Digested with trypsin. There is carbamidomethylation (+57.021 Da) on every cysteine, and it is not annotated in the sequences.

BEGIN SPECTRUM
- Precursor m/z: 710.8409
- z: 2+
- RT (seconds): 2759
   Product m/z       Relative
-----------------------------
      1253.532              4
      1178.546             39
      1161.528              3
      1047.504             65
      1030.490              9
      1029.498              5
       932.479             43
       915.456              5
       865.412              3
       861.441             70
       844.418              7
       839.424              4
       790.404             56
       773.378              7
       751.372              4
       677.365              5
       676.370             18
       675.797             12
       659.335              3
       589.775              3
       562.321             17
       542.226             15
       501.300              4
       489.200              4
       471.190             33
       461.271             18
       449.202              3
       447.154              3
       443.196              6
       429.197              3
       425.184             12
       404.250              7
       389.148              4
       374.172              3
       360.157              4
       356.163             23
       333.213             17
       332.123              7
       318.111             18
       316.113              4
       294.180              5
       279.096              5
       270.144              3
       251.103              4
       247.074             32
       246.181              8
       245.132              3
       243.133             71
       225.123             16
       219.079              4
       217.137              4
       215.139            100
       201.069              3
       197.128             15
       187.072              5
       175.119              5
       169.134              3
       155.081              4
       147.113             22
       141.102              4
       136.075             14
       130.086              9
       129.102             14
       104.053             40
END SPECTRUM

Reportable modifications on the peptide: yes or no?
Nope.

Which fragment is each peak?
147.113: y1
246.181: y2
333.213: y3
404.250: y4
461.271: y5
562.321: y6
790.404: y8
861.441: y9
932.479: y10
1047.504: y11
1178.546: y12
589.775: y12++
243.133: b2
374.172: b3
489.200: b4
129.102: y1-H2O
130.086: y1-NH3
659.335: y7-NH3
773.378: y8-NH3
844.418: y9-NH3
915.456: y10-NH3
1029.498: y11-H2O
1161.528: y12-NH3
225.123: b2-H2O
356.163: b3-H2O
471.190: b4-H2O
542.226: b5-H2O
215.139: a2
187.072: int. DA
217.137: int. IM-CO
219.079: int. MD-CO
245.132: int. IM
247.074: int. MD
318.111: int. MDA
360.157: int. IMD
389.148: int. MDAA
104.053: imm M

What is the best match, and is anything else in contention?
  EIMDAANNTGASVK [near certain]

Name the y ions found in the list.
y1, y2, y3, y4, y5, y6, y8, y9, y10, y11 and y12.

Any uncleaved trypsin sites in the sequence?
It has none.